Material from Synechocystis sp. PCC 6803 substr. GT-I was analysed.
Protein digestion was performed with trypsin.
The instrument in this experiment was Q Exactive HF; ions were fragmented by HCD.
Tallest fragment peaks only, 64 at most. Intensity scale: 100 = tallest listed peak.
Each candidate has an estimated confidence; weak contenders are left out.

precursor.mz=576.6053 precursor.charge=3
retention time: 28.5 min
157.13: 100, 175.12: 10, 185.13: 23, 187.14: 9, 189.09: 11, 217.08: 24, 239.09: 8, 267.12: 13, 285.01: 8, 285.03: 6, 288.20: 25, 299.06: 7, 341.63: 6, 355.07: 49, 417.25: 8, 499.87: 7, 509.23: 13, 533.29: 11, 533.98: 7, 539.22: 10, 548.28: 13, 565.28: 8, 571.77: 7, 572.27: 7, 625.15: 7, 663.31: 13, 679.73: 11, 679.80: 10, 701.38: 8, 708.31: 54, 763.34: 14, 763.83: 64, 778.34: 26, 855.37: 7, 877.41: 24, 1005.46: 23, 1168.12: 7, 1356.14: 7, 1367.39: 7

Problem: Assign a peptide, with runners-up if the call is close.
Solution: ALQGESHQVDDMEIR, 0.99

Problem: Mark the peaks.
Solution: 157.13 (a2), 175.12 (y1), 185.13 (b2), 189.09 (internal-ES-CO), 217.08 (internal-ES), 288.20 (y2), 417.25 (y3), 548.28 (y4), 571.77 (y9^2), 572.27 (y9^2 isotope), 663.31 (y5), 679.80 (y11^2), 708.31 (y12^2), 763.34 (y13-H2O^2), 763.83 (y13-NH3^2), 778.34 (y6), 877.41 (y7), 1005.46 (y8)

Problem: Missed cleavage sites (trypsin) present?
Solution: No site was missed.